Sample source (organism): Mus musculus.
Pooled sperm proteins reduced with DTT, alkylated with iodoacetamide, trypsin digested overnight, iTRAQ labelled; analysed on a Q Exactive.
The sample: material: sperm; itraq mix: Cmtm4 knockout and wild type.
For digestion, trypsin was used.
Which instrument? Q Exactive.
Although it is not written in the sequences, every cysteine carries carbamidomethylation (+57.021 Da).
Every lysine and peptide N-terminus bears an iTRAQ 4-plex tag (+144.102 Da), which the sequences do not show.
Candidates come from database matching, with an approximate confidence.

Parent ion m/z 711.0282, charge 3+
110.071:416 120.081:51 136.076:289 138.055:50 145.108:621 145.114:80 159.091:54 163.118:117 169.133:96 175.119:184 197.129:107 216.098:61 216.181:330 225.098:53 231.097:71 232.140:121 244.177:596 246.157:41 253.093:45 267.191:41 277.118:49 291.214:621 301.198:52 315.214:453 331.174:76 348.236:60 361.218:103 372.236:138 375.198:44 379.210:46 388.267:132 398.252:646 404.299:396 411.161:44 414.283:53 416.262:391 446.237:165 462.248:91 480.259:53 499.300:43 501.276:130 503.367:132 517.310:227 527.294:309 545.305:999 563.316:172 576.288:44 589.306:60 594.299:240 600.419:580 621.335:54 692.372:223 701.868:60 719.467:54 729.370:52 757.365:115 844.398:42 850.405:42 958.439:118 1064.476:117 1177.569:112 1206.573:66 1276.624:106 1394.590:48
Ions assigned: 291.214: y1, 404.299: y2, 503.367: y3, 600.419: y4, 232.140: b1, 379.210: b2, 480.259: b3, 594.299: b4, 757.365: b5, 844.398: b6, 958.439: b8, 1394.590: b12, 462.248: b3-H2O, 576.288: b4-H2O, 729.370: a5, 411.161: int. SADH, 110.071: Imm-H, 120.081: Imm-F, 136.076: Imm-Y, 145.108: tag ion
Match: SFTNYSGGYSADHPVIK
Confidence: 0.99
Mass error: +0.1 ppm
Cleavages seen: 12 of 16
Protein match: Ubiquitin-protein ligase E3C (Ube3c, Q80U95)
Residues: 978-994
Protein's organism: Mus musculus
Measured neutral mass: 2130.063 Da